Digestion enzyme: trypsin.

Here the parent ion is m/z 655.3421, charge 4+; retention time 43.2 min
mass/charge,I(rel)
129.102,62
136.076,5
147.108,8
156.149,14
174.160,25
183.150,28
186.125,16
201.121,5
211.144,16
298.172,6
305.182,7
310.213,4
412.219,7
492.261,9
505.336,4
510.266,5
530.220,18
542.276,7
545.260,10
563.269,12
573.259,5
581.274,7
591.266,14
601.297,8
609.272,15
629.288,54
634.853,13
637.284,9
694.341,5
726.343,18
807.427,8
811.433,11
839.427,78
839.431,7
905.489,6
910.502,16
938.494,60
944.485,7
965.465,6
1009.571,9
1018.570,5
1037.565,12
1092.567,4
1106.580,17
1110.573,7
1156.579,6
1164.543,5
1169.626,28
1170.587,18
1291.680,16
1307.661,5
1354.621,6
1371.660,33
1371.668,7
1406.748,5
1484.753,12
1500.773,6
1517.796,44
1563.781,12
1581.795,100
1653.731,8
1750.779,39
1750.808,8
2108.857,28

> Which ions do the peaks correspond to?
- y3, 305.182
- y6, 694.341
- y7, 807.427
- y8, 944.485
- y10, 1170.587
- y12, 1371.660
- y13, 1484.753
- y14, 1581.795
- b4, 530.220
- b5, 629.288
- b6, 726.343
- b7, 839.427
- b8, 938.494
- b9, 1037.565
- y1-H2O, 129.102
- y4-NH3++, 201.121
- y10-CH4SO, 1106.580
- y12-CH4SO, 1307.661
- y12-NH3, 1354.621
- y14-CH4SO, 1517.796
- y14-H2O, 1563.781
- a5, 601.297
- a7, 811.433
- a8, 910.502
- a9, 1009.571
- int. PL-CO, 183.150
- int. PL, 211.144
- int. VPL, 310.213
- int. PISN, 412.219

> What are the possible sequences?
REEDVPLVVPISNPEHLEM(ox)IGTK (99%)

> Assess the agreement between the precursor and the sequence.
With a calculated m/z of 655.3428, the error comes to -1.1 ppm.

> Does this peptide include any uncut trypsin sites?
1; cleavage was missed after R1.

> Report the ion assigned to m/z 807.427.
The signal at m/z 807.427 corresponds to y7, namely the last 7 residues (LEMIGTK), charge 1+.